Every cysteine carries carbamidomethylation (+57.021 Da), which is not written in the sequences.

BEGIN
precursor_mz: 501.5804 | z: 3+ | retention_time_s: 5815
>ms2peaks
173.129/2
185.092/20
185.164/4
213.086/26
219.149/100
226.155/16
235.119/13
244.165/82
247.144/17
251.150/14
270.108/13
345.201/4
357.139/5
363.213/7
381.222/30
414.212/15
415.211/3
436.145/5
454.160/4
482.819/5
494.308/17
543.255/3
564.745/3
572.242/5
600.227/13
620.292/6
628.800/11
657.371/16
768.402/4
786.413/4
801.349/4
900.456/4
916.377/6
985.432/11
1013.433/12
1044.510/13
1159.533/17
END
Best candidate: VFPDGSNEYLHPK, 99%
Formula: C69H99N17O21
Mass error: -0.5 ppm
Explained intensity: 86%
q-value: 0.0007
Neutral mass: 1501.719 Da
Order not fixed by the main ion series: V1-F2, G5-S6, P12-K13
Peak assignments: [(219.149, "a2+"), (244.165, "y2+"), (381.222, "y3+"), (213.086, "PD internal"), (185.092, "PD-CO internal"), (494.308, "y4+"), (1159.533, "y10+"), (247.144, "b2+"), (226.155, "y2-H2O+"), (657.371, "y5+"), (414.212, "YLH internal"), (251.150, "LH internal"), (235.119, "HP internal"), (1044.510, "y9+"), (600.227, "PDGSNE internal"), (270.108, "PDG internal"), (628.800, "y11++"), (363.213, "y3-H2O+"), (357.139, "PDGS internal"), (900.456, "y7+"), (786.413, "y6+"), (768.402, "y6-H2O+"), (543.255, "EYLH internal")]

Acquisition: Digest: trypsin. Source instrument: Q Exactive HF.